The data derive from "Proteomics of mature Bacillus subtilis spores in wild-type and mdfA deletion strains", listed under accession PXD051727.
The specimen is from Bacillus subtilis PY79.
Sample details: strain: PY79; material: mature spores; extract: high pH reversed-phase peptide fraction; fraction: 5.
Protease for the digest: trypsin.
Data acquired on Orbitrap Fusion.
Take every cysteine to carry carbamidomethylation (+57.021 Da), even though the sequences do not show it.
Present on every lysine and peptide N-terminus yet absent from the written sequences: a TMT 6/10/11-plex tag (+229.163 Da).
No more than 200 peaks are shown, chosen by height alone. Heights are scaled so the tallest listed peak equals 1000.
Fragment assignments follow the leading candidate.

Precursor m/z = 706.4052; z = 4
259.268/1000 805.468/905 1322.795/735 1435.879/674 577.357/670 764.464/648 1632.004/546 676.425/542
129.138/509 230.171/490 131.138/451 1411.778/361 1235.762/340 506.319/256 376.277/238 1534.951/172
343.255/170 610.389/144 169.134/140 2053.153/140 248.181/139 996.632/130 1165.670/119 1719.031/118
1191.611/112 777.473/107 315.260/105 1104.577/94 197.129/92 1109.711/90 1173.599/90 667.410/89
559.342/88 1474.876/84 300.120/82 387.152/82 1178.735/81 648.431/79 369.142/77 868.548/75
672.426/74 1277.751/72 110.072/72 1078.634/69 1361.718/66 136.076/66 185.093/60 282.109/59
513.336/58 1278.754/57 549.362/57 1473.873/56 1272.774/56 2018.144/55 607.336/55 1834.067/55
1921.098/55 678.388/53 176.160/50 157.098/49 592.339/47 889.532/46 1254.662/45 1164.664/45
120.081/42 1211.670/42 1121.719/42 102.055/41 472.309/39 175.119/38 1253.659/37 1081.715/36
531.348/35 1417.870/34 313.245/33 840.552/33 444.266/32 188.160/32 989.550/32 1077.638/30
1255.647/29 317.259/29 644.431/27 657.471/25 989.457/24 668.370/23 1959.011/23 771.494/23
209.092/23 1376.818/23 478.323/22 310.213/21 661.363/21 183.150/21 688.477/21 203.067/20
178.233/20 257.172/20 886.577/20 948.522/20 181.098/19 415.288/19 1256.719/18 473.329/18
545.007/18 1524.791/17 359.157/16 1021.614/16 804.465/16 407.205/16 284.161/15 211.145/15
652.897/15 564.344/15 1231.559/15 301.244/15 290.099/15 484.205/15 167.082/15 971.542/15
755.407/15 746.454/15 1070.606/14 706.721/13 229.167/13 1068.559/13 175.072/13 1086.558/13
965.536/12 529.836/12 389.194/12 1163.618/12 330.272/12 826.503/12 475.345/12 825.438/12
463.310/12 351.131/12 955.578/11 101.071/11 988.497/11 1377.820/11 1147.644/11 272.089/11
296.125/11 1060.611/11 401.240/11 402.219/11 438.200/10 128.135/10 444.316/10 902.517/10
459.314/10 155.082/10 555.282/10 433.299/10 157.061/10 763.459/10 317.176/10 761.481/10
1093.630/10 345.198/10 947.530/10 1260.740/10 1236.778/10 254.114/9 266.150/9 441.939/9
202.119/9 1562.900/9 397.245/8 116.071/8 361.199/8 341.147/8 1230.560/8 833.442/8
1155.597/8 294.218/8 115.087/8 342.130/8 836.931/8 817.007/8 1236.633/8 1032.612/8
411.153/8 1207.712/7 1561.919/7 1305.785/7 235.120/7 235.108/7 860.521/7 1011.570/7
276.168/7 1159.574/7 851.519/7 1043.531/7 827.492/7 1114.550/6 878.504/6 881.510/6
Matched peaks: 376.277 is y1, 513.336 is y2, 257.172 is y2^2, 610.389 is y3, 667.410 is y4, 764.464 is y5, 1121.719 is y6, 1178.735 is y7, 1235.762 is y8, 1322.795 is y9, 1435.879 is y10, 1534.951 is y11, 1632.004 is y12, 1719.031 is y13, 1834.067 is y14, 1921.098 is y15, 2018.144 is y16, 343.255 is b1, 506.319 is b2, 577.357 is b3, 676.425 is b4, 805.468 is b5, 902.517 is b6, 989.550 is b7, 1104.577 is b8, 1191.611 is b9, 652.897 is y9-H2O^2, 1417.870 is y10-H2O, 559.342 is b3-H2O, 971.542 is b7-H2O, 1173.599 is b9-H2O, 315.260 is a1, 478.323 is a2, 549.362 is a3, 648.431 is a4, 777.473 is a5, 1163.618 is a9, 155.082 is int(PG), 157.098 is int(PS-CO), 167.082 is int(PS-H2O), 169.134 is int(PV-CO), 175.072 is int(SD-CO), 185.093 is int(PS), 197.129 is int(PV), 203.067 is int(SD), 235.108 is int(YA), 235.120 is int(PH), 266.150 is int(SPV-H2O), 272.089 is int(SDS-H2O), 282.109 is int(PSD-H2O), 284.161 is int(SPV), 290.099 is int(SDS), 300.120 is int(PSD), 310.213 is int(PVL), 387.152 is int(PSDS), 389.194 is int(PGPH), 397.245 is int(SPVL), 415.288 is int(GK), 472.309 is int(GGK), 484.205 is int(PSDSP), 102.055 is imm(E), 110.072 is imm(H), 136.076 is imm(Y), 230.171 is cleaved tag, 128.135 is reporter, 129.138 is reporter, 131.138 is reporter
Leading candidate: IYAVEPSDSPVLSGGKPGPHK - confident
PTMs: only the fixed ones | Elemental formula: C120[13C]12H211N28[15N]3O36 | Mass error: -1.1 ppm | Share of listed intensity explained: 68% | Backbone bonds with an ion: 20 of 20 | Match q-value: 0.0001 | Measured neutral mass: 2821.592 Da | Stretches of unproven order: none